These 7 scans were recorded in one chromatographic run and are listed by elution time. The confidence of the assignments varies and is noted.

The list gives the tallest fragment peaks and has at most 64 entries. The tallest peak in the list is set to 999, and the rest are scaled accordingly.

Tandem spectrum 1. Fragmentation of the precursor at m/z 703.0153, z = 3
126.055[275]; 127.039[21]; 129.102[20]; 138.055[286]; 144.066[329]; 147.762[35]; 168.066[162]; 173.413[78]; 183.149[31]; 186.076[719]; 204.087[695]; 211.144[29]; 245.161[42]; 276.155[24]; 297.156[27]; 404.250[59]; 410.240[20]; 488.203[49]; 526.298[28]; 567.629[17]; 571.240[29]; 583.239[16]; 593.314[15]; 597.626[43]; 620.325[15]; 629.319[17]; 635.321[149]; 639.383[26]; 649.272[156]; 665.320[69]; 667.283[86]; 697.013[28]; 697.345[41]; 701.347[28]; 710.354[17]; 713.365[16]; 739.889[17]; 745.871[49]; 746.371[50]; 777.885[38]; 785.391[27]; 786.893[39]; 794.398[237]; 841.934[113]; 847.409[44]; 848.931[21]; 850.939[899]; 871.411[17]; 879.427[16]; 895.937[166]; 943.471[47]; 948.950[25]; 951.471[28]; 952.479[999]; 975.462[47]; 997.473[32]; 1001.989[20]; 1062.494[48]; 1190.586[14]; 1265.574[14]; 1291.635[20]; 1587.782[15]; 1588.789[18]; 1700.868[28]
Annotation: y2 at 276.155, y3 at 404.250, y5 at 620.325, y8 at 975.462, y9 at 1062.494, y10 at 1190.586, y11 at 1291.635, y12²⁺ at 710.354, y13²⁺ at 745.871, y14 at 1587.782, y14²⁺ at 794.398, b2 at 211.144, b4 at 410.240, b6 at 639.383, b13²⁺ at 713.365, b14²⁺ at 777.885, y1-H2O at 129.102, y12-H2O²⁺ at 701.347, y14-H2O²⁺ at 785.391, a2 at 183.149, HexNAc fragment oxonium at 138.055, HexNAc fragment oxonium at 144.066, HexNAc-2H2O oxonium at 168.066, HexNAc-H2O oxonium at 186.076, HexNAc oxonium at 204.087, Y0³⁺ at 567.629, Y1³⁺ at 635.321, Y0²⁺ at 850.939, Y1²⁺ at 952.479, Y0 at 1700.868, PAQ internal at 297.156, PAQTK internal at 526.298, y13²⁺+i at 746.371, y14+i at 1588.789
Best hit: IPAQTKSPEETDKEK, carrying O-linked sugar of composition HexNAc2 (+406.159 Da) at an undetermined site
Assignment confidence: 0.90
Alternative assignments: none in contention

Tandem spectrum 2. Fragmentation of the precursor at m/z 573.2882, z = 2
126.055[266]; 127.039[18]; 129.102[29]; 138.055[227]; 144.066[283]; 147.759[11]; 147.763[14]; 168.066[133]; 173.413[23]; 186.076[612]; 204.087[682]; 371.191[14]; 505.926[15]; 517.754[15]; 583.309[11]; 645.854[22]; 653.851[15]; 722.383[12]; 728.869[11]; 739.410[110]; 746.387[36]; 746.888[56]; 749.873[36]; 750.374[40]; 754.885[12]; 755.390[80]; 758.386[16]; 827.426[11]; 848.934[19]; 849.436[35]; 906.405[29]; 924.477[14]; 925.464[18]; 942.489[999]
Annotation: no ion series assigned
Best hit: none found

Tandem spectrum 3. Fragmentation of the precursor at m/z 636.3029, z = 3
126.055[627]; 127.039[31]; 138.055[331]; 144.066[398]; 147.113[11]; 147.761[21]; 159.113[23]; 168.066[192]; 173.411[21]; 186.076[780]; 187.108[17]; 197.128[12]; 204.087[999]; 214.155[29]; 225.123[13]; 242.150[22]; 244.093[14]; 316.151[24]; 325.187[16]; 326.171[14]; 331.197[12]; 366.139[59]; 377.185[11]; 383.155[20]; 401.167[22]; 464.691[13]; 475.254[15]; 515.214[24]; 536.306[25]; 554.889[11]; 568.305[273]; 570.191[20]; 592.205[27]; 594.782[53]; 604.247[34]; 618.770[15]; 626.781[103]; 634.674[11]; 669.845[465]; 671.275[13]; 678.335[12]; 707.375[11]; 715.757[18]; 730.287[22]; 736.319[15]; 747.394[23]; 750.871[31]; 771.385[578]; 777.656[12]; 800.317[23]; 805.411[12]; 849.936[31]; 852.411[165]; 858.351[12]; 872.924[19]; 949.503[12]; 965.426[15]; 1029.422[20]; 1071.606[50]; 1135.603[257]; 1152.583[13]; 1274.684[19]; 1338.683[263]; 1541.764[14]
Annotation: y1 at 147.113, y3 at 331.197, y6 at 707.375, y8 at 949.503, y8²⁺ at 475.254, b2 at 187.108, b3 at 316.151, b7 at 805.411, a2 at 159.113, HexNAc fragment oxonium at 138.055, HexNAc fragment oxonium at 144.066, HexNAc-2H2O oxonium at 168.066, HexNAc-H2O oxonium at 186.076, HexNAc oxonium at 204.087, HexHexNAc oxonium at 366.139, Y0²⁺ at 568.305, Y1²⁺ at 669.845, Y0 at 1135.603, Y1 at 1338.683, TM(+15.99)K internal at 377.185
Best hit: SVEITM(+15.99)KPSK with O-linked sugar of composition HexNAc3Hex1 (+771.291 Da); the site is not settled
Assignment confidence: 0.90
Alternative assignments: none in contention

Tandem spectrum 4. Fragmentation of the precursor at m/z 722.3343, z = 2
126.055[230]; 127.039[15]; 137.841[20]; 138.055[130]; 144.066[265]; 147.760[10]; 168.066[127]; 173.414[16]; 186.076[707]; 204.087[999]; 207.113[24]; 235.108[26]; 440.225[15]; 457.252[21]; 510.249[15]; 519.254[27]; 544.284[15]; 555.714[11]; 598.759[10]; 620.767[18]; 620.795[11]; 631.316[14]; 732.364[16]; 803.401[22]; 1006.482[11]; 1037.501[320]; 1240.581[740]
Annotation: y4 at 457.252, y5 at 544.284, y6 at 631.316, y7 at 732.364, y8 at 803.401, b2 at 235.108, y4-NH3 at 440.225, a2 at 207.113, HexNAc fragment oxonium at 138.055, HexNAc fragment oxonium at 144.066, HexNAc-2H2O oxonium at 168.066, HexNAc-H2O oxonium at 186.076, HexNAc oxonium at 204.087, Y0²⁺ at 519.254, Y1²⁺ at 620.795, Y0 at 1037.501, Y1 at 1240.581
Best hit: AYATSSPGQR and O-linked sugar of composition HexNAc2 (+406.159 Da), position not fixed by the fragments
Assignment confidence: 0.90
Alternative assignments: none in contention

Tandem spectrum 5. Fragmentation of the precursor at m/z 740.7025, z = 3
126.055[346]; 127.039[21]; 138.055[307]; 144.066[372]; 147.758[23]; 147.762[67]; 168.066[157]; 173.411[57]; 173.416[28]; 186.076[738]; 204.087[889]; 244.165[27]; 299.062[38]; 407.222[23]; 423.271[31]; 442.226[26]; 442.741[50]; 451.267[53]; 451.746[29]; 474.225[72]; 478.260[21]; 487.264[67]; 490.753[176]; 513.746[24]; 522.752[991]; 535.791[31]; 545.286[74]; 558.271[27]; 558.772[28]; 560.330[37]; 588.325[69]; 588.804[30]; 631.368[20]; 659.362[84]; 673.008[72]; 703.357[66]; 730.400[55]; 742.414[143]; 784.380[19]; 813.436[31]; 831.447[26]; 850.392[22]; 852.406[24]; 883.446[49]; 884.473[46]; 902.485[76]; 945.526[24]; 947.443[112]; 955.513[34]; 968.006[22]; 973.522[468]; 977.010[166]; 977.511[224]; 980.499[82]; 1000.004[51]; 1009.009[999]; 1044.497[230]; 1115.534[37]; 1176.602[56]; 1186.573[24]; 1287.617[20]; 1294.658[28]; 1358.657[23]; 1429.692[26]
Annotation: y4 at 545.286, y6 at 703.357, y7 at 850.392, y8 at 947.443, y8²⁺ at 474.225, y9 at 1044.497, y9²⁺ at 522.752, y10 at 1115.534, y10²⁺ at 558.271, y11 at 1186.573, y12 at 1287.617, y13 at 1358.657, y14 at 1429.692, y16²⁺ at 852.406, b4 at 451.267, b5 at 588.325, b6 at 659.362, b7 at 730.400, b8 at 831.447, b9 at 902.485, b9²⁺ at 451.746, b10 at 973.522, b10²⁺ at 487.264, b11²⁺ at 535.791, y8-CH4SO at 883.446, y8-CH4SO²⁺ at 442.226, y9-CH4SO at 980.499, y9-CH4SO²⁺ at 490.753, y9-H2O²⁺ at 513.746, y13-CH4SO at 1294.658, b8-H2O at 813.436, b8-H2O²⁺ at 407.222, b9-H2O at 884.473, b9-H2O²⁺ at 442.741, b10-H2O at 955.513, b10-H2O²⁺ at 478.260, a4 at 423.271, a5 at 560.330, a6 at 631.368, a10 at 945.526, HexNAc fragment oxonium at 138.055, HexNAc fragment oxonium at 144.066, HexNAc-2H2O oxonium at 168.066, HexNAc-H2O oxonium at 186.076, HexNAc oxonium at 204.087, Y0³⁺ at 673.008, Y0²⁺ at 1009.009, y10²⁺+i at 558.772
Best hit: LSLHHAATAAPPM(+15.99)GTPLC(+57.02)R and O-linked sugar of composition HexNAc1 (+203.079 Da), position not fixed by the fragments
Assignment confidence: 0.90
Alternative assignments: none in contention

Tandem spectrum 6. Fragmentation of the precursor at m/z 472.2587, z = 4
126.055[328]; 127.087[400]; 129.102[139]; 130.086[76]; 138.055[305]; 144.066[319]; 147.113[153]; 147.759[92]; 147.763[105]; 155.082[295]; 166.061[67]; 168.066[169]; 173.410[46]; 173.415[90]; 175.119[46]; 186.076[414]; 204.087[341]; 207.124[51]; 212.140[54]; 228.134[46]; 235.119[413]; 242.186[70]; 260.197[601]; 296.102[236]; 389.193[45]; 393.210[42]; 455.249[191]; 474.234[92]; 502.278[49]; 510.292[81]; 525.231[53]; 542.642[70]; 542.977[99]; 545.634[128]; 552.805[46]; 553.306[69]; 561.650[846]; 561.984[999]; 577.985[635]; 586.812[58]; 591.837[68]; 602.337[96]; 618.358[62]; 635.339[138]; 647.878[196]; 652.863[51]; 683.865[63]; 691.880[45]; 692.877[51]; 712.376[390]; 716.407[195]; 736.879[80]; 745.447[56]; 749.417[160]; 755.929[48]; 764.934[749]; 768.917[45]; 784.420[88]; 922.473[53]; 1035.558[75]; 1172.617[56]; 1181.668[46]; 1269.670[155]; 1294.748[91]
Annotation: y1 at 147.113, y2 at 260.197, y7 at 784.420, y10 at 1181.668, y11 at 1294.748, y11²⁺ at 647.878, y12²⁺ at 716.407, y13²⁺ at 764.934, y13³⁺ at 510.292, y14³⁺ at 542.642, b2 at 155.082, b4 at 389.193, b5 at 502.278, b13²⁺ at 712.376, b14²⁺ at 768.917, y1-H2O at 129.102, y1-NH3 at 130.086, y2-H2O at 242.186, y13-H2O²⁺ at 755.929, a2 at 127.087, HexNAc fragment oxonium at 138.055, HexNAc fragment oxonium at 144.066, HexNAc-2H2O oxonium at 168.066, HexNAc-H2O oxonium at 186.076, HexNAc oxonium at 204.087, Y0³⁺ at 561.650, PH-CO internal at 207.124, PH internal at 235.119, PPSQD internal at 525.231, PHLQIR internal at 745.447, y14³⁺+i at 542.977, Y0³⁺+i at 561.984
Best hit: GPPHLQIRPPS(+203.08)QDLK
Assignment confidence: 0.90
Alternative assignments: none in contention
Modified residues: O-linked sugar of composition HexNAc1 on S11; Chemical formula: C83H136N24O26; Mass error: -0.0 ppm; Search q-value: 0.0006

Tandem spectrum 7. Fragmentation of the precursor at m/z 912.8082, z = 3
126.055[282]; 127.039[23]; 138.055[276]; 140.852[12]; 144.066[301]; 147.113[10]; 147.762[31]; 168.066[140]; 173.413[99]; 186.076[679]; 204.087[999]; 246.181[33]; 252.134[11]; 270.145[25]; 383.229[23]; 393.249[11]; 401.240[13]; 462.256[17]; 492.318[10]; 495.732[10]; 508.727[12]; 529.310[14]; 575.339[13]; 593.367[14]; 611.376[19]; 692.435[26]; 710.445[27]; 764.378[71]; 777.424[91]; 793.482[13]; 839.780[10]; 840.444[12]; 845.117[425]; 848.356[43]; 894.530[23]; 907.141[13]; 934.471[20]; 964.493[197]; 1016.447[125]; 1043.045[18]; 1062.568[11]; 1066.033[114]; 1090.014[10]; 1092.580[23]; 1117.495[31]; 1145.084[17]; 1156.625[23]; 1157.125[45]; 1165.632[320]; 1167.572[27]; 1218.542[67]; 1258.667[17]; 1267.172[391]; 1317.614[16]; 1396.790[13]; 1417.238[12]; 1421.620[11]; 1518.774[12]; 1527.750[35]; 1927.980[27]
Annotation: no ion series assigned
Best hit: no confident match

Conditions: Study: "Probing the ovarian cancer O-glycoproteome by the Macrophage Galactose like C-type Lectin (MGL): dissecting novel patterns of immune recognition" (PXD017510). The biological material was derived from Homo sapiens. Conditions of this sample: strain: SKOV-3; material: total cell lysate; genotype: COSMC knockout (SimpleCell); medium: McCoy's 5a with 10% fetal calf serum; health: ovarian cancer; extract: VVA lectin weak affinity chromatography Tn-glycopeptide enrichment. Protease for the digest: trypsin. Fragment spectra were generated by HCD and measured on Orbitrap Fusion.